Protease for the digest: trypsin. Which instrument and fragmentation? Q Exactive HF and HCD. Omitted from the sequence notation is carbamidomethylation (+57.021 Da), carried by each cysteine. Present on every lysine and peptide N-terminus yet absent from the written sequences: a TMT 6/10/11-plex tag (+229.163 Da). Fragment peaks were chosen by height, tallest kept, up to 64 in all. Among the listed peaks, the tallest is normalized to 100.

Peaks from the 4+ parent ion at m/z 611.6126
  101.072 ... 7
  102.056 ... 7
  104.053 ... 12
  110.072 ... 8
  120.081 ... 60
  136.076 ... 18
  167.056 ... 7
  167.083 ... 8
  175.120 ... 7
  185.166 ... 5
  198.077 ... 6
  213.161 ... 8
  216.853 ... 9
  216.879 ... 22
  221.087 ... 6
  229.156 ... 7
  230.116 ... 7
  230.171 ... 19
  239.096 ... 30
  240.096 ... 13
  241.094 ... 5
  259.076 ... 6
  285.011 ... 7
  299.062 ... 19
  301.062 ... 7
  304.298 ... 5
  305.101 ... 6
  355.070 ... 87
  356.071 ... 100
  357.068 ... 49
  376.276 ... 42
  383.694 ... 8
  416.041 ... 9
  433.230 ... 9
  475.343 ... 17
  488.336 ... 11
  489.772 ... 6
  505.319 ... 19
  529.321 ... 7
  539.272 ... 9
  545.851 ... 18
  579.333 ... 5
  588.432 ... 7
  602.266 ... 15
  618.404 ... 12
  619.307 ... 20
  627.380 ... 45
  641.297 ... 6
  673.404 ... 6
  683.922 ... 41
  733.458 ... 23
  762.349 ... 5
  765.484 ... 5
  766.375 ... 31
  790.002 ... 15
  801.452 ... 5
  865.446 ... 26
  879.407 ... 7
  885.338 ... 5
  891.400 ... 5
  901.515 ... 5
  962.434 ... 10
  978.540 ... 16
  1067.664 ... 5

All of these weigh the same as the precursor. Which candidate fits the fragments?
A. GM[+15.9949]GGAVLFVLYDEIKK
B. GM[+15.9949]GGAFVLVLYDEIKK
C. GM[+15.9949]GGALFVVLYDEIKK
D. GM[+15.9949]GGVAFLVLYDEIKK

B
Ion types: b and y; matched: 8 for A, 11 for B, 8 for C and 9 for D.

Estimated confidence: almost certain
Marked peaks: 120.081 is imm(F) | 627.380 is y6^2+ | 376.276 is y1 | 683.922 is y7^2+ | 766.375 is b6 | 865.446 is b7 | 733.458 is y8^2+ | 619.307 is b5 | 230.171 is cleaved tag | 545.851 is y5^2+ | 136.076 is imm(Y) | 978.540 is b8 | 790.002 is y9^2+ | 104.053 is imm(M) | 488.336 is y4^2+ | 102.056 is imm(E) | 801.452 is b7-64